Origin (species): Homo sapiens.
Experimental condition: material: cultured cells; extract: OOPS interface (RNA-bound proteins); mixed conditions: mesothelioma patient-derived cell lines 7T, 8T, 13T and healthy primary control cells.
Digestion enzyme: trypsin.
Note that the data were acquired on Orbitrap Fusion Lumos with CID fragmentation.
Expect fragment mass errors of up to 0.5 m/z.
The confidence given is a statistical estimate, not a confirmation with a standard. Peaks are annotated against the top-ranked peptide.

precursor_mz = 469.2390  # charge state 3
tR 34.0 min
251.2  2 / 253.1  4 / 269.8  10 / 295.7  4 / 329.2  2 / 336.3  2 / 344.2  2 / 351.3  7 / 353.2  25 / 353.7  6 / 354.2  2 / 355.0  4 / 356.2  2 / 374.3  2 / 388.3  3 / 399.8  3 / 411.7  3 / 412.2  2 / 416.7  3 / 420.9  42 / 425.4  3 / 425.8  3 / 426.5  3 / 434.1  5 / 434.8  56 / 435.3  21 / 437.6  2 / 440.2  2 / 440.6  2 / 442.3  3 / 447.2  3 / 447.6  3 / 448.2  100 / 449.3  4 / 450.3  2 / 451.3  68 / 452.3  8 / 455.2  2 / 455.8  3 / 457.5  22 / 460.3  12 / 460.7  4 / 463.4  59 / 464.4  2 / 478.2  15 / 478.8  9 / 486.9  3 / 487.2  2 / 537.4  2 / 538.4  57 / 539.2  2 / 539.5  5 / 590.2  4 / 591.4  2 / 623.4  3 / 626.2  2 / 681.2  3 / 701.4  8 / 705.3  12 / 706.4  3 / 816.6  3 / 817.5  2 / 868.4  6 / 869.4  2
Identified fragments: 269.8 -> y2²⁺, 295.7 -> b5²⁺, 353.2 -> b6²⁺, 374.3 -> b3, 434.8 -> b7²⁺, 451.3 -> y1, 452.3 -> y1 isotope, 463.4 -> precursor-H2O³⁺, 478.2 -> b8²⁺, 538.4 -> y2, 590.2 -> b5, 701.4 -> y3, 705.3 -> b6, 706.4 -> b6 isotope, 816.6 -> y4, 817.5 -> y4 isotope, 868.4 -> b7, 869.4 -> b7 isotope
Ranked matches:
1. HVHSEDYSK(+304.21) (prob. 98%)
PTMs: a TMTpro tag on K9 | Chemical formula: C55[13C]7H93N15[15N]2O20 | Theoretical neutral mass: 1404.6958 Da | Backbone bonds with an ion: 5 of 8 | Organism: Homo sapiens